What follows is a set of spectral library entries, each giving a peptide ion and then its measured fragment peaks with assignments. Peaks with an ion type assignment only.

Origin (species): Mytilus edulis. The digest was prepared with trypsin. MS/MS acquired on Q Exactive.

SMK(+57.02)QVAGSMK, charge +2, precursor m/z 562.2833
84.081 74 imm(K-NH3)
104.053 39 imm(M)
129.102 100 y1-H2O
130.086 54 y1-NH3
147.113 82 y1
191.085 57 a2
198.087 36 int(AGS-H2O)
216.097 10 int(AGS)
219.079 7 b2
278.153 31 y2
314.181 10 int(K(+57.02)Q)
365.187 13 y3
387.169 11 b3-NH3
404.200 11 b3
422.208 38 y4
453.247 44 y8++
493.244 55 y5
515.229 8 b4-NH3
518.768 11 y9++
519.266 12 y9++ M+1
532.253 26 b4
592.311 50 y6
631.323 18 b5
685.332 8 b6-NH3
702.360 24 b6
703.346 38 y7-NH3
720.370 58 y7
759.374 11 b7
846.414 11 b8
905.490 50 y8
Reliability: 90%

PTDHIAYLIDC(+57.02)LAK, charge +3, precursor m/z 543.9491
129.102 22 y1-H2O
130.086 9 y1-NH3
136.075 71 imm(Y)
147.112 11 y1
207.112 17 int(AY-CO)
218.150 21 y2
225.097 10 int(DH-CO)
235.107 10 int(AY)
246.126 7 int(C(+57.02)L-CO)
251.149 8 int(HI)
253.092 8 int(DH)
274.121 7 int(C(+57.02)L)
276.063 22 int(DC(+57.02))
282.641 27 b5++
314.134 9 b3
318.161 28 b6++
331.233 9 y3
336.129 7 int(TDH-H2O)
354.139 18 int(TDH)
389.147 43 int(IDC(+57.02))
399.693 6 b7++
423.198 42 a4
433.182 8 b4-H2O
451.192 100 b4
460.185 10 int(DC(+57.02)LA)
491.262 36 y4
502.233 7 int(LIDC(+57.02))
536.279 11 a5
564.274 21 b5
606.289 56 y5
635.313 50 b6
719.374 72 y6
770.383 11 a7
798.374 44 b7
832.457 25 y7
911.465 14 b8
995.515 14 y8
1066.548 13 y9
Reliability: 99%

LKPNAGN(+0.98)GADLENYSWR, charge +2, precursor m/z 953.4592
136.076 11 imm(Y)
159.091 9 imm(W)
175.118 31 y1
212.103 50 int(PN)
243.110 5 int(NAG)
283.139 25 int(PNA)
340.161 6 int(PNAG)
448.231 6 y3
455.189 13 int(PNAGN(+0.98))
611.295 9 y4
753.380 7 b8
824.362 9 y15-NH3++
832.865 40 y15++
833.362 66 y15++ M+1
854.387 11 y6
967.469 41 y7
1082.493 33 y8
1210.547 100 y10
1325.579 43 y11
1382.599 50 y12
1453.634 33 y13
1454.638 43 y13 M+1
1567.679 10 y14
1568.683 11 y14 M+1
1664.708 44 y15
Reliability: 99%

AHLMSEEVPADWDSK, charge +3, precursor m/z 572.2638
129.102 15 y1-H2O
130.086 5 y1-NH3
141.102 12 int(PA-CO)
147.113 9 y1
159.091 10 imm(W)
169.097 12 int(PA)
181.108 5 a2
209.103 43 b2
216.134 5 y2-H2O
234.145 38 y2
251.150 4 int(HL)
274.118 5 int(DW-CO)
284.124 32 int(PAD)
302.113 10 int(DW)
304.176 5 b3-H2O
322.187 61 b3
346.124 5 int(SEE)
349.172 11 y3
409.686 24 y7++
417.141 5 int(DWD)
453.227 17 b4
470.203 8 int(PADW)
522.249 10 b5-H2O
535.250 23 y4
540.260 8 b5
585.229 35 int(PADWD)
650.277 26 y5
669.301 29 b6
721.314 37 y6
770.349 12 a7
780.330 10 b7-H2O
798.344 71 b7
818.366 100 y7
897.417 8 b8
Reliability: 99%